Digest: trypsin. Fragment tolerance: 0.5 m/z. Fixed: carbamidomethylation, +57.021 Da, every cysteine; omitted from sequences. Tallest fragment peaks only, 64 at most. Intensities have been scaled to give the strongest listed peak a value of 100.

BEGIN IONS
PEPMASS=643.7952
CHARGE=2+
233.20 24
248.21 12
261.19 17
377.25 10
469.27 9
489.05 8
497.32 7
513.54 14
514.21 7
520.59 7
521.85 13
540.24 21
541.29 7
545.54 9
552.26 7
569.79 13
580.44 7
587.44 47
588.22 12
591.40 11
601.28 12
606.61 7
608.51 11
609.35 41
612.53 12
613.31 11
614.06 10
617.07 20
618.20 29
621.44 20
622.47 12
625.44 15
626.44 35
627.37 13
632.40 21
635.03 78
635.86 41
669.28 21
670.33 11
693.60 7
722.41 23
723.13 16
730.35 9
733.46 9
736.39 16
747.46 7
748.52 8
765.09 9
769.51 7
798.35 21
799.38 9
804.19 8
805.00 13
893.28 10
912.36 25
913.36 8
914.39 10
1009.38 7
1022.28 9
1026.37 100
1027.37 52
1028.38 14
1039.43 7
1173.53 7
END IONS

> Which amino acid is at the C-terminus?
K = lysine.

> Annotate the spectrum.
y8 = 1026.37; prec-H2O^2 = 635.03; y8 M+1 = 1027.37; y9^2 = 587.44; b5 = 618.20; y7 = 912.36; a2 = 233.20; y6 = 798.35; y5 = 669.28; y4 = 540.24; b2 = 261.19; y2 = 248.21; b5-NH3 = 601.28; y5 M+1 = 670.33; y3 = 377.25; b7-NH3 = 893.28; y6 M+1 = 799.38; b8-NH3 = 1022.28; b6-NH3 = 730.35; y7 M+1 = 913.36; y8^2 = 514.21; b6 = 747.46; y4 M+1 = 541.29; b8 = 1039.43; y8-NH3 = 1009.38; y9 = 1173.53

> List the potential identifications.
1. LFNNEEYETK	strong

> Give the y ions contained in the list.
y2, y3, y4, y5, y6, y7, y8 and y9.

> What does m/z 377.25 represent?
Identity of m/z 377.25: y3 - the last 3 residues (ETK), charge 1+.